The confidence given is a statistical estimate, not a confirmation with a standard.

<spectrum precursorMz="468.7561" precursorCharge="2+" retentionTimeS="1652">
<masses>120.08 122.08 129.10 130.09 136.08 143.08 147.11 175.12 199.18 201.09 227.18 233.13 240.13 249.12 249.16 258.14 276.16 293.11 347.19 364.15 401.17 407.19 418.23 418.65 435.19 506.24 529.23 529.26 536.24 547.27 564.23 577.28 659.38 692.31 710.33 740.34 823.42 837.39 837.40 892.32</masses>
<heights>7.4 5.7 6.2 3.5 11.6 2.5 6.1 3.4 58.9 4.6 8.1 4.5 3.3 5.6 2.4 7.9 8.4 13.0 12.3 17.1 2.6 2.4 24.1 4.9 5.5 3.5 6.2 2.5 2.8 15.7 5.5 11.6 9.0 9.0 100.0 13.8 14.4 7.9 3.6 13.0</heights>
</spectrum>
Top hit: LIYEAAEK (prob. 99%)
Modified residues: none
Calculated mass: 935.4964 Da
Precursor error: +1.3 ppm
Intensity explained: 72%
Bonds covered: 7 of 7
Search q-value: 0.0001
Precursor neutral mass: 935.498 Da
Order not shown by the fragments: none
Interpreted peaks:
mz,ion
129.10,y1-H2O
130.09,y1-NH3
136.08,Imm-Y
143.08,internal AA
147.11,y1
199.18,a2
201.09,internal EA
227.18,b2
258.14,y2-H2O
276.16,y2
293.11,internal YE
347.19,y3
364.15,internal YEA
401.17,internal EAAE
418.23,y4
435.19,internal YEAA
529.26,y5-H2O
547.27,y5
710.33,y6
823.42,y7

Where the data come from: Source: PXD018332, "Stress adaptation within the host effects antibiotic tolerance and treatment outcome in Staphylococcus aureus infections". The origin of the sample is Staphylococcus aureus. Sample conditions: extract: insoluble protein fraction, trypsin digest. Digestion of the proteins employed trypsin. Instrument = Q Exactive.